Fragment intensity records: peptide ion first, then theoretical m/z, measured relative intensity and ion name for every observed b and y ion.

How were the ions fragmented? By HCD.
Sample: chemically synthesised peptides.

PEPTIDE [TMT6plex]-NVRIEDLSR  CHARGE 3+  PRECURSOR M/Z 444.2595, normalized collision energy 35
175.119 360 y1
262.151 100 y2
300.195 200 b3^2+
344.213 290 b1
356.737 10 b4^2+
375.235 519 y3
421.258 120 b5^2+
443.282 340 b2
478.772 999 b6^2+
490.262 240 y4
494.283 50 y8^2+
535.314 110 b7^2+
578.830 140 b8^2+
619.305 280 y5
732.389 210 y6
956.536 20 b6

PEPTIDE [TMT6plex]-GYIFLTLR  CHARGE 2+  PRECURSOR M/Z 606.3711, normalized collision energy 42
175.119 999 y1
287.192 260 b1
288.203 110 y2
389.251 70 y3
450.255 639 b2
463.279 30 y7^2+
502.335 50 y4
563.339 979 b3
649.403 120 y5
710.407 919 b4
762.487 90 y6
823.492 330 b5
924.539 100 b6
925.551 100 y7

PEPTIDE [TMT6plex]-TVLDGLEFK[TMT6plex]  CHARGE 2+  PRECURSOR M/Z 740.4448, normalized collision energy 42
331.218 999 b1
376.276 559 y1
430.286 689 b2
523.344 599 y2
543.370 270 b3
652.387 310 y3
658.397 869 b4
715.419 360 b5
765.471 80 y4
822.492 529 y5
828.503 190 b6
937.519 220 y6
957.545 220 b7
1050.603 160 y7
1104.614 50 b8
1149.672 70 y8

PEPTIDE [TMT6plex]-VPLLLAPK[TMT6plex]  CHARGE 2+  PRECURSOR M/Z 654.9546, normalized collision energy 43
329.239 679 b1
376.276 210 y1
426.291 40 b2
473.328 999 y2
539.375 100 b3
544.366 220 y3
652.460 90 b4
657.450 80 y4
765.544 50 b5
770.534 40 y5
836.581 30 b6
883.618 10 y6
980.671 70 y7

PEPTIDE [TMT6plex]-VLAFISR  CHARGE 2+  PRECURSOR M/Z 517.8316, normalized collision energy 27
175.119 999 y1
262.151 70 y2
329.239 779 b1
442.323 290 b2
513.360 400 b3
522.303 170 y4
593.341 260 y5
660.428 829 b4
706.425 659 y6
773.512 589 b5
860.544 470 b6

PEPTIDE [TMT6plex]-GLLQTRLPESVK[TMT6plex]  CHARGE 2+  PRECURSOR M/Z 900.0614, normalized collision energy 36
287.192 160 b1
376.276 999 y1
400.276 410 b2
475.344 130 y2
513.360 240 b3
562.376 400 y3
619.377 120 b9^2+
641.418 300 b4
662.893 80 b10^2+
712.427 150 b11^2+
788.472 749 y5
898.567 290 b6
1011.651 100 b7
1158.704 120 y8
1237.747 310 b9
1399.847 90 y10

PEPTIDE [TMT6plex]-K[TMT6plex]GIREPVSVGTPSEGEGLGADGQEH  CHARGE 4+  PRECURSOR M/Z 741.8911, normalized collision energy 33
156.077 340 y1
285.119 170 y2
413.178 30 y3
413.604 10 b7^3+
413.688 30 y8^2+
442.615 40 b8^3+
457.321 20 b4^2+
470.199 330 y4
475.638 50 b9^3+
494.645 220 b10^3+
521.842 60 b5^2+
528.328 410 b11^3+
560.678 70 b12^3+
570.369 10 b6^2+
585.226 230 y5
587.428 30 b1
589.689 130 b13^3+
619.903 80 b7^2+
632.703 120 b14^3+
651.711 180 b15^3+
656.263 170 y6
663.419 180 b8^2+
691.795 130 y14^2+
694.725 170 b16^3+
712.953 190 b9^2+
713.285 819 y7
713.732 190 b17^3+
741.464 490 b10^2+
791.988 999 b11^2+
826.369 80 y8
883.390 240 y9
884.030 130 b13^2+
948.551 140 b14^2+
977.062 110 b15^2+
1012.433 30 y10
1041.583 80 b16^2+
1069.454 110 y11
1070.094 230 b17^2+
1198.497 20 y12
1285.529 40 y13
1382.582 30 y14

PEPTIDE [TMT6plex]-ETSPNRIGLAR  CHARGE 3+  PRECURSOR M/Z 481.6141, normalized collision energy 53
175.119 999 y1
246.156 140 y2
343.227 30 y6^2+
359.213 589 b1
416.262 549 y4
448.775 30 y8^2+
457.748 120 b6^2+
460.260 549 b2
492.291 30 y9^2+
514.290 10 b7^2+
529.346 210 y5
542.815 50 y10^2+
547.292 519 b3
758.388 70 b5

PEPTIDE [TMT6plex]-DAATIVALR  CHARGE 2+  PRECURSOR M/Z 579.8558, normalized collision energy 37
175.119 689 y1
288.203 50 y2
345.197 300 b1
359.240 60 y3
416.234 130 b2
458.309 70 y4
487.271 210 b3
588.319 819 b4
672.440 110 y6
701.403 999 b5
743.477 170 y7
800.472 609 b6
814.515 679 y8
871.509 549 b7
984.593 110 b8

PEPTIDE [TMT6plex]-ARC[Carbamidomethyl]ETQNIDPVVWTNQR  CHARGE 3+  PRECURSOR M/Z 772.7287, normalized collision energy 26
175.119 70 y1
229.158 10 b2^2+
301.207 20 b1
303.178 20 y2
373.694 50 b4^2+
402.212 10 y6^2+
417.220 30 y3
424.218 30 b5^2+
457.308 10 b2
488.248 120 b6^2+
500.272 30 y8^2+
518.268 90 y4
545.269 450 b7^2+
601.811 110 b8^2+
659.325 999 b9^2+
704.347 230 y5
707.851 80 b10^2+
746.382 20 b4
757.385 100 b11^2+
803.416 250 y6
806.919 50 b12^2+
847.429 20 b5
899.959 10 b13^2+
902.484 90 y7
975.488 40 b6
999.537 879 y8
1071.534 20 b16^2+
1089.531 120 b7
1114.564 160 y9
1202.615 30 b8
1227.648 30 y10
1317.642 130 b9
1341.691 20 y11

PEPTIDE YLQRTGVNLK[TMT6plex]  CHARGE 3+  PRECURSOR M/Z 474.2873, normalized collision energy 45
277.155 40 b2
376.276 999 y1
405.213 20 b3
489.360 250 y2
508.824 20 y7^2+
561.314 70 b4
572.854 70 y8^2+
603.403 180 y3
629.396 40 y9^2+
662.362 20 b5
719.383 110 b6
759.493 40 y5
818.452 30 b7
860.540 40 y6
932.495 40 b8

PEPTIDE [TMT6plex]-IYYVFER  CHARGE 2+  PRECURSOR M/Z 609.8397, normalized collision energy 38
175.119 999 y1
304.162 60 y2
343.254 420 b1
451.230 60 y3
506.318 350 b2
550.298 50 y4
669.381 519 b3
713.362 80 y5
768.449 380 b4
876.425 240 y6
915.518 100 b5
1044.560 70 b6